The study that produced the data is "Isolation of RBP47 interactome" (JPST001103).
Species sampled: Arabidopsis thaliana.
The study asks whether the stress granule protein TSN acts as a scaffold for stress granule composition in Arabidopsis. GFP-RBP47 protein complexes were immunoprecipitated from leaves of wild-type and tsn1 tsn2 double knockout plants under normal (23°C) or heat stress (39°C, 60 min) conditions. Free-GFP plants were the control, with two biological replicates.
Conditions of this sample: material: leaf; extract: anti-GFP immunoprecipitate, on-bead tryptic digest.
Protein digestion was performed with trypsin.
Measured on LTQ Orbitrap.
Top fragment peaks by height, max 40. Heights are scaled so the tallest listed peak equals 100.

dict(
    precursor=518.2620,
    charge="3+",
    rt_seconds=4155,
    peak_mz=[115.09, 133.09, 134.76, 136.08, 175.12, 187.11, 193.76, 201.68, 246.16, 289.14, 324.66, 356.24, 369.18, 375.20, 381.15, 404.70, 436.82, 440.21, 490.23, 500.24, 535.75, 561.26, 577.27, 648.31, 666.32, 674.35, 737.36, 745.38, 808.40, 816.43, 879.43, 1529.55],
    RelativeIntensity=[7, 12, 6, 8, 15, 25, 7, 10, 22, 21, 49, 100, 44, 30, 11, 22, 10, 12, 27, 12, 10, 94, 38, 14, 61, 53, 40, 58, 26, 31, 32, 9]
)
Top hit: HAGDLTAAAALADEAR
Estimated confidence: very strong
Runners-up: none close
Chemical formula: C64H105N21O24 | Theoretical neutral mass: 1551.7641 Da | Share of listed intensity explained: 76% | Cleavages seen: 10 of 15 | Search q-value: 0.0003 | Observed mass: 1551.764 Da
Peaks accounted for: 561.26 (y(5)), 666.32 (b(7)), 745.38 (y(7)), 674.35 (y(6)), 324.66 (b(7)-H2O^2), 369.18 (b(8)^2), 737.36 (b(8)), 577.27 (b(6)-H2O), 879.43 (b(10)), 816.43 (y(8)), 375.20 (y(3)), 490.23 (y(4)), 808.40 (b(9)), 246.16 (y(2)), 404.70 (b(9)^2), 289.14 (b(6)-H2O^2), 175.12 (y(1)), 648.31 (b(7)-H2O), 440.21 (b(10)^2), 381.15 (b(4))